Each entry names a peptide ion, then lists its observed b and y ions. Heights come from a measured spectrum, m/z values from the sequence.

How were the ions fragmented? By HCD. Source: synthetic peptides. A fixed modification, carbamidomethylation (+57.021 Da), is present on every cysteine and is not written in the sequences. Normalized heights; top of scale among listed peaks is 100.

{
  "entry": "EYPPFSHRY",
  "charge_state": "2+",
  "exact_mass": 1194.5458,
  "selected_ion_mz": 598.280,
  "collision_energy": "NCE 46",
  "ions": [[182.081,5,"y1+"],[281.640,4,"y4++"],[293.113,4,"b2+"],[338.182,21,"y2+"],[355.174,3,"y5++"],[403.701,4,"y6++"],[475.241,22,"y3+"],[562.273,83,"y4+"],[709.342,100,"y5+"],[806.394,95,"y6+"],[903.447,15,"y7+"]]
}

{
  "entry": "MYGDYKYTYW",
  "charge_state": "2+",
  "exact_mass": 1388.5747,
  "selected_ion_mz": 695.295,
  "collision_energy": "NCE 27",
  "ions": [[205.097,70,"y1+"],[295.111,42,"b2+"],[352.133,10,"b3+"],[368.160,36,"y2+"],[467.159,13,"b4+"],[469.208,1,"y3+"],[511.718,2,"b8++"],[629.774,6,"y9++"],[630.223,7,"b5+"],[632.271,4,"y4+"],[758.318,7,"b6+"],[760.366,14,"y5+"],[921.381,14,"b7+"],[923.430,25,"y6+"],[1022.429,31,"b8+"],[1038.457,10,"y7+"],[1095.478,100,"y8+"],[1185.492,42,"b9+"],[1258.542,35,"y9+"]]
}

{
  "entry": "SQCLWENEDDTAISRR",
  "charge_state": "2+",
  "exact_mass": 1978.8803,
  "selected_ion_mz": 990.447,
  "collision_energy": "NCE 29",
  "ions": [[175.119,50,"y1+"],[216.098,17,"b2+"],[376.129,50,"b3+"],[489.213,17,"b4+"],[588.784,17,"y10++"],[675.292,17,"b5+"],[703.421,100,"y6+"],[818.448,67,"y7+"]]
}

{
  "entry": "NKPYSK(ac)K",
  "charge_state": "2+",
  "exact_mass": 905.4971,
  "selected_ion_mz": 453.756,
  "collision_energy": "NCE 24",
  "ions": [[147.113,2,"y1+"],[243.145,16,"b2+"],[317.218,1,"y2+"],[332.687,4,"y5++"],[396.734,5,"y6++"],[404.250,3,"y3+"],[567.314,2,"y4+"],[664.366,100,"y5+"],[760.399,1,"b6+"]]
}

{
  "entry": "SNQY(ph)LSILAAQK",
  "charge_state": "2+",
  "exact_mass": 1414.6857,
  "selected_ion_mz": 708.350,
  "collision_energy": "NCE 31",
  "ions": [[147.113,27,"y1+"],[202.082,28,"b2+"],[275.171,29,"y2+"],[330.141,24,"b3+"],[346.208,56,"y3+"],[417.246,80,"y4+"],[530.330,87,"y5+"],[573.170,40,"b4+"],[607.813,27,"y10++"],[643.414,34,"y6+"],[664.834,6,"y11++"],[686.255,10,"b5+"],[730.446,100,"y7+"],[773.287,6,"b6+"],[843.530,89,"y8+"],[886.371,5,"b7+"],[999.455,2,"b8+"],[1086.559,75,"y9+"],[1214.618,6,"y10+"]]
}

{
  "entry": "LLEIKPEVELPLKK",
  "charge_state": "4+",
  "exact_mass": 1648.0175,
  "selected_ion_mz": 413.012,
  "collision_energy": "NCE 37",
  "ions": [[147.113,19,"y1+"],[227.175,16,"b2+"],[243.176,18,"y4++"],[275.208,52,"y2+"],[299.718,2,"y5++"],[356.218,7,"b3+"],[388.292,18,"y3+"],[469.302,1,"b4+"],[485.345,100,"y4+"],[526.821,8,"y9++"],[590.869,4,"y10++"],[598.429,17,"y5+"],[727.471,10,"y6+"],[826.540,7,"y7+"],[955.582,5,"y8+"],[1052.635,20,"y9+"]]
}

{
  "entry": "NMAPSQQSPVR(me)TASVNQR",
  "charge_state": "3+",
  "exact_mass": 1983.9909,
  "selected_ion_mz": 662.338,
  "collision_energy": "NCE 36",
  "ions": [[175.119,8,"y1+"],[246.091,26,"b2+"],[317.128,15,"b3+"],[571.325,8,"y10++"],[614.841,8,"y11++"],[678.871,8,"y12++"],[742.900,3,"y13++"],[775.406,9,"y7+"],[786.416,19,"y14++"],[834.942,100,"y15++"],[870.461,39,"y16++"]]
}